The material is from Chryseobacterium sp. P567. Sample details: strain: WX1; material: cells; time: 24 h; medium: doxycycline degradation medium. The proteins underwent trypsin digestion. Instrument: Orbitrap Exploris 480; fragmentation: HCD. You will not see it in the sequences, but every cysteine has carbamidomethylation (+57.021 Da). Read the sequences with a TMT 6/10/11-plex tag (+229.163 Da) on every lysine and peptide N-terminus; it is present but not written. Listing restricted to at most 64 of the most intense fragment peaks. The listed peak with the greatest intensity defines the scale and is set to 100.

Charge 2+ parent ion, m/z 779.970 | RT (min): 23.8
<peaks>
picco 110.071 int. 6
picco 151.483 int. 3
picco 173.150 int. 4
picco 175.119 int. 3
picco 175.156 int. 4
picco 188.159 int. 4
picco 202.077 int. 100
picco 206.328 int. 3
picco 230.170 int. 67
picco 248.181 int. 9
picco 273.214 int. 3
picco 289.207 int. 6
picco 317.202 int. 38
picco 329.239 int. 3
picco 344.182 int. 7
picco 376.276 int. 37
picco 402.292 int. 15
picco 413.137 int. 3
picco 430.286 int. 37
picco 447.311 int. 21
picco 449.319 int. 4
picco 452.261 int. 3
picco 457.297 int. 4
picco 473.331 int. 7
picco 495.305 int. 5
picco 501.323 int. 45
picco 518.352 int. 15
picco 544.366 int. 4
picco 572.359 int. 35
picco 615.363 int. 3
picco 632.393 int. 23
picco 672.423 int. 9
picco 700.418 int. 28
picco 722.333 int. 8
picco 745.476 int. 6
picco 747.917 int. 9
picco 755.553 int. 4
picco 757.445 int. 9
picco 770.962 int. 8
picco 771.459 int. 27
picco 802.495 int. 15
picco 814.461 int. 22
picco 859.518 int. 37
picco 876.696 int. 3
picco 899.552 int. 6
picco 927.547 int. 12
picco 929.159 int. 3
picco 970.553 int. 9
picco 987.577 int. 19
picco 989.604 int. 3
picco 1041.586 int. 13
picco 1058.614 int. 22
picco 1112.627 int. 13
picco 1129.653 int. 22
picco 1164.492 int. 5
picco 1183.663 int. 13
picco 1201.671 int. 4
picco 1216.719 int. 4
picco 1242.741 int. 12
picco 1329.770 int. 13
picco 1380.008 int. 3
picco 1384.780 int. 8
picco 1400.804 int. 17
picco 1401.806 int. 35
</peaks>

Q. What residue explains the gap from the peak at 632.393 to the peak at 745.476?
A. The observed gap, 113.083, agrees with the residue mass of leucine or isoleucine (L/I), 113.084.

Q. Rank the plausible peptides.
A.
  SIAAQGGINAAK | 0.99

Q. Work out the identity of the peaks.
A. whole tag (230.170); a1+ (289.207); b1+ (317.202); y1+ (376.276); a2+ (402.292); b2+ (430.286); y2+ (447.311); a3+ (473.331); b3+ (501.323); y3+ (518.352); a4+ (544.366); b4+ (572.359); y4-NH3+ (615.363); y4+ (632.393); a5+ (672.423); b5+ (700.418); y5+ (745.476); b6+ (757.445); p-H2O++ (770.962); p-NH3++ (771.459); y6+ (802.495); b7+ (814.461); y7+ (859.518); a8+ (899.552); b8+ (927.547); y8-NH3+ (970.553); y8+ (987.577); b9+ (1041.586); y9+ (1058.614); b10+ (1112.627); y10+ (1129.653); b11+ (1183.663); y11+ (1242.741)

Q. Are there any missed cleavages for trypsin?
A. The peptide contains none.